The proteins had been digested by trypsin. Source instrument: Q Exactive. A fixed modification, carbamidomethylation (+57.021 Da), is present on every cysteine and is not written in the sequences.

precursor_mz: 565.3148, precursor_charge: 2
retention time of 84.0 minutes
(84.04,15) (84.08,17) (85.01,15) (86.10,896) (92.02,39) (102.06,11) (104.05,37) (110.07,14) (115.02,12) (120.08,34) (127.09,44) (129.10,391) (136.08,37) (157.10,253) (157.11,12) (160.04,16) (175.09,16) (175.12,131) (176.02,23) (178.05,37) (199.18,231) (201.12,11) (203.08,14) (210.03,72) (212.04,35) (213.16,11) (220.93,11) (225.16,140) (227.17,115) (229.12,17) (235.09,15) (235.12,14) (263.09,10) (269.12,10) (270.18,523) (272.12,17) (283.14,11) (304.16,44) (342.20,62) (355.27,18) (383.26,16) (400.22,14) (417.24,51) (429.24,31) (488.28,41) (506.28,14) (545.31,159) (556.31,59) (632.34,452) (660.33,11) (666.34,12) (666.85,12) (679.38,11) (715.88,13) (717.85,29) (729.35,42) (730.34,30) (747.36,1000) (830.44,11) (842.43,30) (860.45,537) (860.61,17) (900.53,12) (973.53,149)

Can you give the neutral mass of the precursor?
1128.615 Da; that is (m/z − 1.00728) times 2.

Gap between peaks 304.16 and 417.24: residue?
Measured gap 113.08 versus residue mass 113.08: a match to leucine or isoleucine (L/I).

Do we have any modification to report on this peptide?
No modification to report.

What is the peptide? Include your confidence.
GVLLDSGALER
Probability: 99%

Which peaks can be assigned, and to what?
m/z 747.36: y7
m/z 86.10: imm(L/I)
m/z 860.45: y8
m/z 270.18: b3
m/z 632.34: y6
m/z 129.10: a2
m/z 157.10: b2
m/z 199.18: LL-CO internal
m/z 545.31: y5
m/z 973.53: y9
m/z 175.12: y1
m/z 227.17: LL internal
m/z 342.20: LLD internal
m/z 556.31: precursor-H2O²⁺
m/z 417.24: y3
m/z 304.16: y2
m/z 729.35: y7-H2O
m/z 488.28: y4
m/z 730.34: y7-NH3
m/z 842.43: y8-H2O
m/z 355.27: a4
m/z 229.12: LD internal
m/z 383.26: b4
m/z 84.04: imm(E-H2O)
m/z 400.22: y3-NH3
m/z 157.11: y1-H2O
m/z 102.06: imm(E)
m/z 213.16: VL internal
m/z 201.12: LD-CO internal

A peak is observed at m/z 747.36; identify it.
The ion observed at m/z 747.36 is y7. It represents the last 7 residues (DSGALER), charge 1+.

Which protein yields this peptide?
Probable dehydrogenase (PA2199, Q9I1R8), residues 71 to 81.